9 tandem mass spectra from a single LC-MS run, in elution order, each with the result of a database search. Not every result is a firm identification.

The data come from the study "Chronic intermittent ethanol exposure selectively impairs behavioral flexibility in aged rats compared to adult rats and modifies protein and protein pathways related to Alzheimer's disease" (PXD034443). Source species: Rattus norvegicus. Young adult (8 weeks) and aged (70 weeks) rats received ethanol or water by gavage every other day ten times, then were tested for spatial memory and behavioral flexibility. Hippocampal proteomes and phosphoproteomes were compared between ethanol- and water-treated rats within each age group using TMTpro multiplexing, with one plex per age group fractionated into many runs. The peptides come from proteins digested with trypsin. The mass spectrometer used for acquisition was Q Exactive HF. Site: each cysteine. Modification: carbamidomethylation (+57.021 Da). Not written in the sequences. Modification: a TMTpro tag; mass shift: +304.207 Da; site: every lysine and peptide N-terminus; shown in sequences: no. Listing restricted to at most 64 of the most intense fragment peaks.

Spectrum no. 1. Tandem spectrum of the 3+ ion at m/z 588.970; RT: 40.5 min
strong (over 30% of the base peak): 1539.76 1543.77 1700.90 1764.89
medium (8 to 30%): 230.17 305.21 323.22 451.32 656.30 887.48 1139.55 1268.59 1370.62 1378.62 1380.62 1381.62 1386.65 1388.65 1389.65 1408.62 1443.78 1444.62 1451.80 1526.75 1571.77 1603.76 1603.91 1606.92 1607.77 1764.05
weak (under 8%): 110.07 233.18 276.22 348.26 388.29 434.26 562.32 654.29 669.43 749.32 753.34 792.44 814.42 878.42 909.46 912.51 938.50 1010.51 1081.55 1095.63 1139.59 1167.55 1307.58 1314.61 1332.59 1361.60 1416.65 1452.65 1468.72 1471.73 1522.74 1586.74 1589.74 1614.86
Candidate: EQPLDEEM(+15.99)K with a sodium ion in place of a proton (+21.982 Da) (unlocalised)
Assignment confidence: low, 40%
Next best: anything else (low, 60%)
Peak assignments:
- 451.32: y1
- 878.42: y4
- 434.26: b1
- 562.32: b2
- 887.48: b5
- 1167.55: b7
- 814.42: y4-CH4SO
- 1139.59: y7-CH4SO
- 1139.55: a7
- 1764.89: precursor
- 305.21: cleaved tag

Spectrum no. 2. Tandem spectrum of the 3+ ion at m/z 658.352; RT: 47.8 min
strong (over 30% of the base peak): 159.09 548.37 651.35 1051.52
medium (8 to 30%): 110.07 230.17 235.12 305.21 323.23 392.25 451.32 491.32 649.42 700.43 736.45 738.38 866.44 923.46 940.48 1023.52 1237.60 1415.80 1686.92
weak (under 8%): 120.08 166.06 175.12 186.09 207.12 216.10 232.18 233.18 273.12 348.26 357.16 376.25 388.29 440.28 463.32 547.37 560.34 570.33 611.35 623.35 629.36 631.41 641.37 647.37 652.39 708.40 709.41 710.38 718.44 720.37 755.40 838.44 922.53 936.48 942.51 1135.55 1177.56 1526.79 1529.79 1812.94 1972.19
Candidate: SVCSQGQWSTPK
Assignment confidence: high, 99%
Peak assignments:
- 451.32: y1
- 548.37: y2
- 649.42: y3
- 736.45: y4
- 922.53: y5
- 392.25: b1
- 491.32: b2
- 651.35: b3
- 738.38: b4
- 866.44: b5
- 923.46: b6
- 1051.52: b7
- 1237.60: b8
- 631.41: y3-H2O
- 718.44: y4-H2O
- 720.37: b4-H2O
- 463.32: a2
- 623.35: a3
- 710.38: a4
- 838.44: a5
- 1023.52: a7
- 186.09: QG internal
- 216.10: SQ internal
- 273.12: SQG internal
- 159.09: immonium W
- 305.21: cleaved tag

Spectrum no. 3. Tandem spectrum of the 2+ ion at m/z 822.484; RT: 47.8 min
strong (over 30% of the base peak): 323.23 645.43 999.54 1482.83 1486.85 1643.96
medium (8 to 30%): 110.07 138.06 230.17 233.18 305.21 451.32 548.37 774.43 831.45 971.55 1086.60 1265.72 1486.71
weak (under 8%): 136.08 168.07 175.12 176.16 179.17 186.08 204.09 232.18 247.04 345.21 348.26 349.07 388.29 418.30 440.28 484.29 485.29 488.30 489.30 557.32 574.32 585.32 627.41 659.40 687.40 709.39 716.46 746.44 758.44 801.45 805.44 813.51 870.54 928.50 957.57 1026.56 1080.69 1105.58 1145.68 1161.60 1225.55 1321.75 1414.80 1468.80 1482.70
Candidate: Q(-17.03)ASISGPAPPK
Assignment confidence: medium, 70%
Next best: anything else (very low, 30%)
Peak assignments:
- 451.32: y1
- 548.37: y2
- 645.43: y3
- 716.46: y4
- 813.51: y5
- 870.54: y6
- 957.57: y7
- 574.32: b3
- 687.40: b4
- 774.43: b5
- 831.45: b6
- 928.50: b7
- 999.54: b8
- 627.41: y3-H2O
- 659.40: a4
- 746.44: a5
- 971.55: a8
- 1643.96: precursor
- 305.21: cleaved tag

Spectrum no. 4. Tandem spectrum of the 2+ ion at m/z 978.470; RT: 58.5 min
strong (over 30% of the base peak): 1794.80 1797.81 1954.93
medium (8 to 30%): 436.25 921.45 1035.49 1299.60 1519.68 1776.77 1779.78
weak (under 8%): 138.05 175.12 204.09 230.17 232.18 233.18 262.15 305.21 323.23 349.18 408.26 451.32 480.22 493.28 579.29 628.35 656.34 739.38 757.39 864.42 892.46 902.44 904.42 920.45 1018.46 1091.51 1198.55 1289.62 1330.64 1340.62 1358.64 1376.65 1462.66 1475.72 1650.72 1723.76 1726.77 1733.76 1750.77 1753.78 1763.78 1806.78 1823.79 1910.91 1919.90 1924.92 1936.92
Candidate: MGYTYNGPTSVMSSR picked at isotope +1
Assignment confidence: high, 99%
Peak assignments:
- 175.12: y1
- 262.15: y2
- 349.18: y3
- 480.22: y4
- 579.29: y5
- 864.42: y8
- 921.45: y9
- 1035.49: y10
- 1198.55: y11
- 1299.60: y12
- 1462.66: y13
- 1519.68: y14
- 436.25: b1
- 493.28: b2
- 656.34: b3
- 757.39: b4
- 920.45: b5
- 1091.51: b7
- 1289.62: b9
- 1376.65: b10
- 1475.72: b11
- 904.42: y9-NH3
- 1018.46: y10-NH3
- 739.38: b4-H2O
- 902.44: b5-H2O
- 1358.64: b10-H2O
- 408.26: a1
- 628.35: a3
- 892.46: a5
- 1954.93: precursor
- 305.21: cleaved tag

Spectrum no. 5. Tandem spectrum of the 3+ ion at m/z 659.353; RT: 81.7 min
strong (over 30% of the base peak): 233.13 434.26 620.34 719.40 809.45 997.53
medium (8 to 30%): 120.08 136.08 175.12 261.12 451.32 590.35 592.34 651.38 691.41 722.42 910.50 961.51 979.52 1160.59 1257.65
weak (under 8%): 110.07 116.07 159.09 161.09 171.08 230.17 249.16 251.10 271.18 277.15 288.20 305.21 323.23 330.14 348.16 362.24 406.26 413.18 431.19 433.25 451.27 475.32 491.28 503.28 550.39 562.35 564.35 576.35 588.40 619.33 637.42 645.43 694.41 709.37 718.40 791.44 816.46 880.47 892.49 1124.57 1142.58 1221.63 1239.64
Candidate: EWVPYSTSASLYIR
Assignment confidence: high, 99%
Peak assignments:
- 175.12: y1
- 288.20: y2
- 451.27: y3
- 564.35: y4
- 651.38: y5
- 722.42: y6
- 809.45: y7
- 910.50: y8
- 997.53: y9
- 1160.59: y10
- 1257.65: y11
- 434.26: b1
- 620.34: b2
- 719.40: b3
- 816.46: b4
- 979.52: b5
- 271.18: y2-NH3
- 433.25: y3-H2O
- 791.44: y7-H2O
- 892.49: y8-H2O
- 1142.58: y10-H2O
- 1239.64: y11-H2O
- 961.51: b5-H2O
- 406.26: a1
- 592.34: a2
- 691.41: a3
- 233.13: PY-CO internal
- 249.16: LY-CO internal
- 251.10: YS internal
- 261.12: PY internal
- 277.15: LY internal
- 330.14: PYS-H2O internal
- 348.16: PYS internal
- 136.08: immonium Y
- 159.09: immonium W
- 305.21: cleaved tag

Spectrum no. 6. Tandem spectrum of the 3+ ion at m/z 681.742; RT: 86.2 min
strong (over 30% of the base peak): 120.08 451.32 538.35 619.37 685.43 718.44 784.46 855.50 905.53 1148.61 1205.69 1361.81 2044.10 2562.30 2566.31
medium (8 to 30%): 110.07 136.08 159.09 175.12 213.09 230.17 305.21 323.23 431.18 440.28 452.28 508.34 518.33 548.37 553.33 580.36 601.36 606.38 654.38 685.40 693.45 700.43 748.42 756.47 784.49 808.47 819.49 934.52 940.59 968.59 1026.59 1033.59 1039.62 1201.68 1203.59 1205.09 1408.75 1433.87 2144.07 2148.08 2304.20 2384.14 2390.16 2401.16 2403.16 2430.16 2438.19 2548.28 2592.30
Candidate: LNH(+15.99)VAIAVPDLEK
Assignment confidence: medium, 70%
Next best: anything else (very low, 30%)
Peak assignments:
- 451.32: y1
- 580.36: y2
- 693.45: y3
- 808.47: y4
- 905.53: y5
- 685.40: b3
- 784.46: b4
- 855.50: b5
- 968.59: b6
- 1039.62: b7
- 756.47: a4
- 940.59: a6
- 110.07: immonium H
- 305.21: cleaved tag

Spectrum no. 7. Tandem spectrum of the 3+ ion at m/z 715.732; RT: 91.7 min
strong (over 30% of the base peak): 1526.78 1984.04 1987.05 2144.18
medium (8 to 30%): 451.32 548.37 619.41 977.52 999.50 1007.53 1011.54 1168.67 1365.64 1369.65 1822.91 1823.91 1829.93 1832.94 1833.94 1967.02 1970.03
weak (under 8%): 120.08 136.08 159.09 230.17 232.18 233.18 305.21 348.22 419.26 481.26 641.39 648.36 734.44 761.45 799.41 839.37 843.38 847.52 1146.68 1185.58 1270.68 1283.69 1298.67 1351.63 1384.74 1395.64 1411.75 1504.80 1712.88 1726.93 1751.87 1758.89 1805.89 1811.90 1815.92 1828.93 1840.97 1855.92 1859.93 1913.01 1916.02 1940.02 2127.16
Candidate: unidentified

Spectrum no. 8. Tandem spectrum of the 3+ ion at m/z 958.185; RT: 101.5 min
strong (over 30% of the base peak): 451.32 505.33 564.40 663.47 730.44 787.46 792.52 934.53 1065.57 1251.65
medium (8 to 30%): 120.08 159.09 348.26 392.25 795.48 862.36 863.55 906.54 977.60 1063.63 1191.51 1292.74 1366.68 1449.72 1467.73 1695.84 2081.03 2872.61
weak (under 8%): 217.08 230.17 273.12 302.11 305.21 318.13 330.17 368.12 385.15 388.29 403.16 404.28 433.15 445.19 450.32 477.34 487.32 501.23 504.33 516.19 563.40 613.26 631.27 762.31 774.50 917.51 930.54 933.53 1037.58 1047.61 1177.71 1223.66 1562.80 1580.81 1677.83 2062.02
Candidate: SLPQGFMWDTLDLSNAEVLK
Assignment confidence: high, 99%
Peak assignments:
- 451.32: y1
- 564.40: y2
- 663.47: y3
- 792.52: y4
- 863.55: y5
- 977.60: y6
- 1177.71: y8
- 1292.74: y9
- 392.25: b1
- 505.33: b2
- 730.44: b4
- 787.46: b5
- 934.53: b6
- 1065.57: b7
- 1251.65: b8
- 1366.68: b9
- 1467.73: b10
- 1580.81: b11
- 1695.84: b12
- 2081.03: b16
- 774.50: y4-H2O
- 1047.61: y7-NH3
- 487.32: b2-H2O
- 917.51: b6-NH3
- 1449.72: b10-H2O
- 1562.80: b11-H2O
- 1677.83: b12-H2O
- 477.34: a2
- 906.54: a6
- 1037.58: a7
- 1223.66: a8
- 217.08: DT internal
- 273.12: SNA internal
- 302.11: WD internal
- 318.13: MW internal
- 330.17: DTL internal
- 385.15: WDT-H2O internal
- 403.16: WDT internal
- 433.15: MWD internal
- 445.19: DTLD internal
- 120.08: immonium F
- 159.09: immonium W
- 305.21: cleaved tag

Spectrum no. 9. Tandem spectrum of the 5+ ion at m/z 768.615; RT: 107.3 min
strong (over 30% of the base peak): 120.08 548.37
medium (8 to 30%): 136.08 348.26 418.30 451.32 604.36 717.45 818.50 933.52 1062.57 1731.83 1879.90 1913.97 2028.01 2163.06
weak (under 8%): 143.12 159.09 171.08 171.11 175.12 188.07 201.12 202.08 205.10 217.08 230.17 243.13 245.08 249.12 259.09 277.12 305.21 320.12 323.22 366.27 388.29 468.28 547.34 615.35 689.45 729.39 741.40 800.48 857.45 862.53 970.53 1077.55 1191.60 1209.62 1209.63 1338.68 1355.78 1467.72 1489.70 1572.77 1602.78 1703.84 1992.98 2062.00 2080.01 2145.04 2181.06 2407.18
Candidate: IEGLTDEFEELEFLSTINVGLTSISNLPK with a sodium ion in place of a proton (+21.982 Da); the site is not settled
Assignment confidence: fairly high, 90%
Peak assignments:
- 451.32: y1
- 548.37: y2
- 862.53: y5
- 418.30: b1
- 547.34: b2
- 604.36: b3
- 717.45: b4
- 818.50: b5
- 933.52: b6
- 1062.57: b7
- 1209.63: b8
- 1338.68: b9
- 1489.70: b10
- 1602.78: b11
- 1731.83: b12
- 2407.18: b18
- 800.48: b5-H2O
- 689.45: a4
- 1703.84: a12
- 143.12: GL-CO internal
- 171.11: GL internal
- 201.12: LS internal
- 202.08: SN internal
- 217.08: TD internal
- 243.13: LE internal
- 245.08: DE internal
- 249.12: EF-CO internal
- 277.12: EF internal
- 120.08: immonium F
- 305.21: cleaved tag